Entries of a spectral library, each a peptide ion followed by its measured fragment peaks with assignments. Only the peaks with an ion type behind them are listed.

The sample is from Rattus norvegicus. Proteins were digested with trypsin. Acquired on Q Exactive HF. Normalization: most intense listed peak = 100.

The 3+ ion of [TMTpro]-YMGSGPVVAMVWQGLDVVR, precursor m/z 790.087
136.076 2 imm Y
155.081 2 int. GP
159.092 12 imm W
169.133 17 int. PV-CO
171.113 2 int. VA
175.090 2 int. AM-CO
175.119 14 y1
197.128 3 int. PV
203.085 2 int. AM
254.150 2 int. GPV
257.159 3 y2-NH3
274.187 5 y2
286.140 2 int. GLD
286.155 2 int. VW
296.197 2 int. PVV
302.153 3 int. VAM
305.214 2 whole tag
315.145 4 int. WQ
372.166 2 int. WQG
373.256 15 y3
468.277 10 b1
488.283 8 y4
599.318 10 b2
601.367 4 y5
656.339 8 b3
658.388 42 y6
715.377 2 a4
725.360 9 b4-H2O
743.371 18 b4
768.437 4 y7-H2O
769.420 12 y7-NH3
782.382 25 b5-H2O
786.446 25 y7
800.393 100 b5
879.435 10 b6-H2O
897.445 21 b6
955.501 3 y8-NH3
968.519 32 a7
972.526 79 y8
978.503 8 b7-H2O
996.514 78 b7
1067.593 4 a8
1071.595 38 y9
1077.572 3 b8-H2O
1095.582 40 b8
1138.624 7 a9
1166.619 38 b9
1202.634 30 y10
1273.672 30 y11
1297.660 8 b10
1372.742 11 y12
1396.730 5 b11
1582.807 4 b12
Posterior probability: 99%

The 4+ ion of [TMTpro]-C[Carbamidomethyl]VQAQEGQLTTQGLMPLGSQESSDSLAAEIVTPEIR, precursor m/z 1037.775
175.119 10 y1
186.087 8 int. GQ
258.108 5 int. QE
288.203 15 y2
299.171 5 y5-H2O^2+
315.130 7 int. QEG
465.245 11 b1
483.256 8 int. PLGSQ
497.271 6 y4-NH3
514.298 53 y4
564.313 13 b2
612.297 12 int. PLGSQE
615.346 55 y5
692.372 39 b3
714.414 47 y6
763.409 41 b4
827.498 38 y7
891.466 50 b5
956.541 35 y8
1020.510 54 b6
1027.578 46 y9
1077.532 22 b7
1098.616 42 y10
1100.061 11 y21^2+
1187.573 7 b8-H2O
1205.590 50 b8
1211.699 9 y11
1298.732 12 y12
1318.674 77 b9
1401.710 10 b10-H2O
1413.760 7 y13
1419.722 31 b10
1500.795 7 y14
1502.759 15 b11-H2O
1520.772 6 b11
1587.822 12 y15
1630.815 6 b12-H2O
1687.832 21 b13-H2O
1705.848 100 b13
1716.866 6 y16
1800.924 5 b14-H2O
1818.933 5 b14
2181.103 7 y21-H2O
2330.152 6 y22
Posterior probability: 99%

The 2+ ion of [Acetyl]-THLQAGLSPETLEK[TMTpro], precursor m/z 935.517
110.071 48 imm H
227.103 13 int. PE
251.150 7 int. HL
263.114 28 b2-H2O
281.125 100 b2
305.214 14 whole tag
366.214 11 a3
394.209 47 b3
451.320 48 y1
494.272 7 a4
522.267 47 b4
580.362 31 y2
593.305 30 b5
650.326 35 b6
693.446 14 y3
735.416 10 a7
763.409 14 b7
794.495 19 y4
832.431 14 b8-H2O
850.441 11 b8
1020.590 75 y6
1107.623 42 y7
1220.707 9 y8
1277.729 30 y9
1348.766 24 y10
1459.803 13 y11-NH3
1476.827 11 y11
Posterior probability: 99%

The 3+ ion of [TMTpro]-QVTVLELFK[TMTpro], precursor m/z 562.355
120.081 19 imm F
173.128 1 int. VT-CO
185.165 3 int. VL-CO
201.123 1 int. VT
213.160 3 int. VL
215.139 8 int. LE-CO
243.134 14 int. LE
305.214 5 whole tag
342.202 2 int. VLE
405.278 2 a1
433.272 26 b1
451.319 64 y1
504.346 3 a2
532.341 22 b2
598.388 90 y2
605.393 3 a3
615.378 80 b3-H2O
633.388 71 b3
704.462 8 a4
711.472 26 y3
714.446 45 b4-H2O
732.457 100 b4
817.546 1 a5
822.504 5 y4-H2O
840.514 15 y4
845.540 30 b5
946.588 3 a6
953.599 4 y5
974.583 37 b6
1087.669 2 b7
Posterior probability: 99%